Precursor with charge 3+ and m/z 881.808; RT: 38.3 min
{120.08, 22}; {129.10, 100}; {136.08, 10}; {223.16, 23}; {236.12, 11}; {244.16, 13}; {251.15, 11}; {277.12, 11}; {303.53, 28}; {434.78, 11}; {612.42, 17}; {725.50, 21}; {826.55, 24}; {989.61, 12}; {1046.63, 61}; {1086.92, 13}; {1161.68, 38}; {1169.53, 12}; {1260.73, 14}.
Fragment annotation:
y2 +PK	244.16
y5 +IVR	612.42
y6 +L	725.50
y7 +T	826.55
y8 +Y	989.61
y9 +G	1046.63
y11 +VD	1260.73
y1-H2O	129.10
Imm-F	120.08
Imm-Y	136.08
ID: KLESSFKSAEFEVDGYTLIVRPK [highly likely, 90%]
Share of listed intensity explained: 65%; From protein: DNA-directed RNA polymerase subunit Rpo1C (rpo1C, Q8U0M5); Species: Pyrococcus furiosus

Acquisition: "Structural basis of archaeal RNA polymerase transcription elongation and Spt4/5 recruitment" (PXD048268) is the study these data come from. The biological material was derived from Pyrococcus furiosus. Sample details: material: His-tag affinity eluate from cell lysate; genotype: His-tagged rpoD (RNA polymerase subunit D); treatment: pulldown bait: His-tagged RNA polymerase; time: 12 hours growth; medium: half-strength SME with yeast extract, peptone, pyruvate; setting: 95 °C, anaerobic. Protein digestion was performed with trypsin. Acquisition instrument: Q Exactive HF.